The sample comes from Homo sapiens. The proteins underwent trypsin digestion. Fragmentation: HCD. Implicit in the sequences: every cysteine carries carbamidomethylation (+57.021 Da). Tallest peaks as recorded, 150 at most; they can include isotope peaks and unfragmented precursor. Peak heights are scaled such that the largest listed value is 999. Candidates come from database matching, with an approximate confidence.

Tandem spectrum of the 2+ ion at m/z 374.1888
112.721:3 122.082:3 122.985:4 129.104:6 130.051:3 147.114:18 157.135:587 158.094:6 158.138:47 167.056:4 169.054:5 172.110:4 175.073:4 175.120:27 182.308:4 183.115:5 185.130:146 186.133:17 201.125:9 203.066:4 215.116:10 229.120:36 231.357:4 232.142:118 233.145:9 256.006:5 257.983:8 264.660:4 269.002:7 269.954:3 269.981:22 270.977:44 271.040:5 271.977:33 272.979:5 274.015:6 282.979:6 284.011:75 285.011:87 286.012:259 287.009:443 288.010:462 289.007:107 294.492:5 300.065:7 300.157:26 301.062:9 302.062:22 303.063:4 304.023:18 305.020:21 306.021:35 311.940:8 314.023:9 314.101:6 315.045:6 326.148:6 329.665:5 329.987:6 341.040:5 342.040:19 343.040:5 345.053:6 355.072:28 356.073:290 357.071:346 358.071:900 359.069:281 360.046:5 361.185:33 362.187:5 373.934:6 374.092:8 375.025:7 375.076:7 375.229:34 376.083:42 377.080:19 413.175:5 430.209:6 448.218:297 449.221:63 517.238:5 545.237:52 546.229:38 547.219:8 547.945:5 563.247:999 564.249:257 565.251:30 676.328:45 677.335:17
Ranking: {"ALDSEGR": 0.99}
PTMs: none
Formula: C29H50N10O13
Precursor error: +9.6 ppm
Intensity explained: 42%
Bonds covered: 6 of 6
Fragment annotation:
a2: 157.14
y1-NH3: 158.09
a2 iso1: 158.14
y1: 175.12
b2: 185.13
b2 iso1: 186.13
y2-NH3: 215.12
y2: 232.14
y2 iso1: 233.15
b3: 300.16
y6-H2O²⁺: 329.67
y3: 361.19
y3 iso1: 362.19
y4-H2O: 430.21
y4: 448.22
y4 iso1: 449.22
y5-H2O: 545.24
y5: 563.25
y5 iso1: 564.25
y5 iso2: 565.25
y6: 676.33
y6 iso1: 677.34